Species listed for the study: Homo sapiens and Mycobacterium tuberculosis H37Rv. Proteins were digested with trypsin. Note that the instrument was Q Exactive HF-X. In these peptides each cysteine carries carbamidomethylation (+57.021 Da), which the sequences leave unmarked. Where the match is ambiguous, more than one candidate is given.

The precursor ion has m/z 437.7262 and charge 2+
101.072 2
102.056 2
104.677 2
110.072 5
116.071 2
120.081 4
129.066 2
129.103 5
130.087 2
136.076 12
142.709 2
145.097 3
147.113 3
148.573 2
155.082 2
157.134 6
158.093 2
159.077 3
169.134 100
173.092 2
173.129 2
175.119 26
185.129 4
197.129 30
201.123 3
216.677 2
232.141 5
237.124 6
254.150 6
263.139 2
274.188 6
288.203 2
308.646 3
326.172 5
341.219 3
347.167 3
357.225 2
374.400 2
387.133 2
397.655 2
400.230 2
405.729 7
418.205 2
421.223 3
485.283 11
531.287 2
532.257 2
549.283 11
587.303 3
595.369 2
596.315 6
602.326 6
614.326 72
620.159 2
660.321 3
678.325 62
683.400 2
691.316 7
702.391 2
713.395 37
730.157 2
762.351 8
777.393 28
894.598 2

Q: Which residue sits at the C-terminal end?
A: Arginine (R).

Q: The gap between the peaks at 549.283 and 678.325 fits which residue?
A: The distance between the peaks is 129.042, which fits the residue mass of glutamate (E), 129.043.

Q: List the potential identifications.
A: PVEQM[+15.9949]VR
Estimated confidence: 99%
Other contenders: -

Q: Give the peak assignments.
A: Imm-Q (101.07) | Imm-E (102.06) | y1-NH3 (158.09) | a2 (169.13) | y1 (175.12) | b2 (197.13) | y2 (274.19) | b3 (326.17) | y3-CH4SO (357.23) | p-CH4SO²⁺ (405.73) | y3 (421.22) | y4-CH4SO (485.28) | y4-NH3 (532.26) | y4 (549.28) | y5-CH4SO (614.33) | y5-H2O (660.32) | y5 (678.33) | y6-CH4SO (713.40) | y6 (777.39)

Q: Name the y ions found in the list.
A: y1, y2, y3, y4, y5 and y6.